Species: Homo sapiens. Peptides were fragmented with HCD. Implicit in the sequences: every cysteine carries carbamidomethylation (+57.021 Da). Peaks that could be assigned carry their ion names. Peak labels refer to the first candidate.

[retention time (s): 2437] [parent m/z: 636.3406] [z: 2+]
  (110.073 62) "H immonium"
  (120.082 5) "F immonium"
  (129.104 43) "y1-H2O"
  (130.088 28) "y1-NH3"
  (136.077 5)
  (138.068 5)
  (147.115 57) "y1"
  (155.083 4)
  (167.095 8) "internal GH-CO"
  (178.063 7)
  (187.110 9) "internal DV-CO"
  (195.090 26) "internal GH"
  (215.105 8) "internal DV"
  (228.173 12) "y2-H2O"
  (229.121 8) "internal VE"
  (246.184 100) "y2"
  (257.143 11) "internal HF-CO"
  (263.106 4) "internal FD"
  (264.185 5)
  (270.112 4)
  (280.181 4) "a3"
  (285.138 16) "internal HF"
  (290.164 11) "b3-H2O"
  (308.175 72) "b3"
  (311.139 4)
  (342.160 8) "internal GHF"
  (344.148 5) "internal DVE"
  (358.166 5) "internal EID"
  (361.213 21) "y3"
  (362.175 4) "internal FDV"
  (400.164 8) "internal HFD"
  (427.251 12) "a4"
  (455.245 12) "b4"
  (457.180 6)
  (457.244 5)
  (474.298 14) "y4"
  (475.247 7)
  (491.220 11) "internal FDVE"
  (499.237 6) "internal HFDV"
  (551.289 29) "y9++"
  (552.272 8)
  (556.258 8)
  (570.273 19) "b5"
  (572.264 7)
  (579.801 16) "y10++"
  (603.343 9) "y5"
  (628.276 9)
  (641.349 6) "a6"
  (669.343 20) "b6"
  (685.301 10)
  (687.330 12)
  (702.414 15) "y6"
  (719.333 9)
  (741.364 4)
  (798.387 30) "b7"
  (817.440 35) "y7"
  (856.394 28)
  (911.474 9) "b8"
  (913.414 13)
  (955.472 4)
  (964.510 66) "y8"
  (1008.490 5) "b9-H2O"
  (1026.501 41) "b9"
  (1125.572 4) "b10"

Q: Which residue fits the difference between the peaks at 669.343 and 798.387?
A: Gap: 129.044 | Match: glutamate (E) | Residue mass: 129.043

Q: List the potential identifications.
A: {"IGHFDVEIDVK": "near certain, 99%"}

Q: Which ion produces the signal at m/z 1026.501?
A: The peak at m/z 1026.501 is the ion b9, which here means the first 9 residues (IGHFDVEID), charge 1+.

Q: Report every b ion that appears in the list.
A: b3, b4, b5, b6, b7, b8, b9 and b10.